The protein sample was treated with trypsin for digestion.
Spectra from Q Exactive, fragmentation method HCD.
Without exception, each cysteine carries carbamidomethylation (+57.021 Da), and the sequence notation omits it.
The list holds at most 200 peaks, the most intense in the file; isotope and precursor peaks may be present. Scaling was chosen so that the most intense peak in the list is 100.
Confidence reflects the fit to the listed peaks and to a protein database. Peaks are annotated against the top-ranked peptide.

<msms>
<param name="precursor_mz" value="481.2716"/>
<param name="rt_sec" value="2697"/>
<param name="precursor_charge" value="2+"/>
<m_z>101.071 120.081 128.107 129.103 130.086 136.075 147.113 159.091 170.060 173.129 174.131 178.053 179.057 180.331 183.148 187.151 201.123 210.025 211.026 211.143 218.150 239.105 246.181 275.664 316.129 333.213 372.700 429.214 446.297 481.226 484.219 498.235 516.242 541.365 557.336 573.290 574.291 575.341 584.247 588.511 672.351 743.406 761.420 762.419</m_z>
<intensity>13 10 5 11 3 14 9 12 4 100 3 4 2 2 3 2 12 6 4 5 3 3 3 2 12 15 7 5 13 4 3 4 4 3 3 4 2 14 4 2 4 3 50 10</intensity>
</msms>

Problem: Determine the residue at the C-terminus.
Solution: Lysine, written K.

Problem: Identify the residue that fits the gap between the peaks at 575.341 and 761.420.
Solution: The spacing comes out at 186.079. That corresponds to tryptophan (W), residue mass 186.079.

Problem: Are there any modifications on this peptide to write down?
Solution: None to report.

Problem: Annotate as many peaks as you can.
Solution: 147.113 = y_1+ +K, 246.181 = y_2+ +V, 333.213 = y_3+ +S, 446.297 = y_4+ +I, 575.341 = y_5+ +E, 761.420 = y_6+ +W, 201.123 = b_2+ +TV, 516.242 = b_4+ +WE, 129.103 = y_1-H2O+, 130.086 = y_1-NH3+, 743.406 = y_6-H2O+, 372.700 = y_6-NH3++, 498.235 = b_4-H2O+, 173.129 = a_2+, 316.129 = int(WE), 429.214 = int(WEI), 159.091 = immonium W, 174.131 = a_2+ isotope, 762.419 = y_6+ isotope

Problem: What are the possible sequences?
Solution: TVWEISVK (very strong)

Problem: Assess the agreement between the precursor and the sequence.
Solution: Calc. m/z 481.2713, error +0.6 ppm.

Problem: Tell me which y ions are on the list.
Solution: y1, y2, y3, y4, y5 and y6.